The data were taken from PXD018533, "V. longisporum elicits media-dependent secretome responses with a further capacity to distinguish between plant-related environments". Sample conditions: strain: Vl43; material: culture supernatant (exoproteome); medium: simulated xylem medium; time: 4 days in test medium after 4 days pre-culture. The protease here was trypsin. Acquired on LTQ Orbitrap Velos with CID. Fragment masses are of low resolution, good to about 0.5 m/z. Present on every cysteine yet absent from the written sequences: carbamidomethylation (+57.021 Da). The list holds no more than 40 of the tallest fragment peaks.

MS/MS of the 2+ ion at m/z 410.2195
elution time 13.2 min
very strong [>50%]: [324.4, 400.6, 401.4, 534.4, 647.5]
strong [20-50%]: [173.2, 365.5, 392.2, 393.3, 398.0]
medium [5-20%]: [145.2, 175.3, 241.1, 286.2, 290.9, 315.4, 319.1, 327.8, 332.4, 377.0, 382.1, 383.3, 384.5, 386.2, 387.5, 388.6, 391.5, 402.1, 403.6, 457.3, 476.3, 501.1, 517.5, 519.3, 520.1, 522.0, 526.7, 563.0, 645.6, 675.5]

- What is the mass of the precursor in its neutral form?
  It is 818.424 Da, since (m/z − 1.00728) × 2 gives that value.

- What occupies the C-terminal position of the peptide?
  That is arginine (R).

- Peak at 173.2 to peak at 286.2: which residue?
  The difference is 113.0, which corresponds to leucine or isoleucine (L/I), residue mass 113.1.

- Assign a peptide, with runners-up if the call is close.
  TALQSGSR
Posterior probability: 90%
Alternative assignments: none close

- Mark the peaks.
  y1+ +R (175.3), y3+ +GS (319.1), y5+ +QS (534.4), y6+ +L (647.5), y6++ (324.4), b2+ +TA (173.2), b3+ +L (286.2), b7+ (645.6), a2+ (145.2), a4+ (386.2), precursor-H2O++ (401.4), precursor-NH3++ (402.1)

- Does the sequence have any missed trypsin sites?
  Count: 0.